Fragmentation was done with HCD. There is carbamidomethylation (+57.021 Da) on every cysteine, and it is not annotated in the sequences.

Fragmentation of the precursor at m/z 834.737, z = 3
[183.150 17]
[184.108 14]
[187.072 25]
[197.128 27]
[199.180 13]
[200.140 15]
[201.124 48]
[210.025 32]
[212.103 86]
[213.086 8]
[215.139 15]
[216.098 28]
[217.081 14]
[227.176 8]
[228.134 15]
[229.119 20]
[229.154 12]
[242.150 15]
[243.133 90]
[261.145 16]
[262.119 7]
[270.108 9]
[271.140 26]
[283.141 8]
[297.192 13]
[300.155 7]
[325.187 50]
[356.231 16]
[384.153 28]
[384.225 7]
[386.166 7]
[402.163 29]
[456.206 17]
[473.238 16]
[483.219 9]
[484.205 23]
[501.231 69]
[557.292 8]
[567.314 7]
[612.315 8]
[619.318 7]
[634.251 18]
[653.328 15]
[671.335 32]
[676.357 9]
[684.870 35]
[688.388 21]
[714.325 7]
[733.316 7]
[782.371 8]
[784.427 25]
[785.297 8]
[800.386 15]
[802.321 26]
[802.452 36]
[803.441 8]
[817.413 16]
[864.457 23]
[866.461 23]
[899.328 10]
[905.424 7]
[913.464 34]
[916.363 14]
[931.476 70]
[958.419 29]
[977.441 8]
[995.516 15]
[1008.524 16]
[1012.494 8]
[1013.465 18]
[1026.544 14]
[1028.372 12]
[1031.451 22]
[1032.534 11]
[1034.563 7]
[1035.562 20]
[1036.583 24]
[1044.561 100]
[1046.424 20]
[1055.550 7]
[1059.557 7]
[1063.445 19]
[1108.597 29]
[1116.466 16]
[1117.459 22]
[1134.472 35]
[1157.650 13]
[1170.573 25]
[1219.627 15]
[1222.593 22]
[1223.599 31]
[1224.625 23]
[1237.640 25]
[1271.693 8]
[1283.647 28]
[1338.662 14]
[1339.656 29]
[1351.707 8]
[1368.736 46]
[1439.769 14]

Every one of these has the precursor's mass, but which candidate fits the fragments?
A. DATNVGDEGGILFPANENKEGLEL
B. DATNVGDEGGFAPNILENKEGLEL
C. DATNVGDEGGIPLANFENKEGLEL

B, which is DATNVGDEGGFAPNILENKEGLEL. Ion matches (b and y): 8 for A, 16 for B and 8 for C.

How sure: very high, 99%
Fragment assignments: 261.15 (y2 +EL); 688.39 (y6); 931.48 (y8 +EN); 1044.56 (y9 +L); 1157.65 (y10 +I); 1271.69 (y11 +N); 1368.74 (y12 +P); 684.87 (y12++); 1439.77 (y13 +A); 187.07 (b2 +DA); 402.16 (b4 +TN); 501.23 (b5 +V); 802.32 (b8 +GDE); 916.36 (b10 +GG); 1063.45 (b11 +F); 1134.47 (b12 +A); 243.13 (y2-H2O); 784.43 (y7-H2O); 913.46 (y8-H2O); 1026.54 (y9-H2O); 1351.71 (y12-NH3); 676.36 (y12-NH3++); 270.11 (b3-H2O); 384.15 (b4-H2O); 483.22 (b5-H2O); 484.21 (b5-NH3); 785.30 (b8-NH3); 899.33 (b10-NH3); 1116.47 (b12-H2O); 1117.46 (b12-NH3); 473.24 (a5); 184.11 (internal PN-CO); 199.18 (internal IL-CO); 200.14 (internal NI-CO); 212.10 (internal PN); 216.10 (internal TN); 227.18 (internal IL); 228.13 (internal NI); 262.12 (internal GGF); 271.14 (internal NVG); 283.14 (internal APN); 300.16 (internal EGL); 325.19 (internal PNI); 386.17 (internal NVGD); 567.31 (internal PNILE)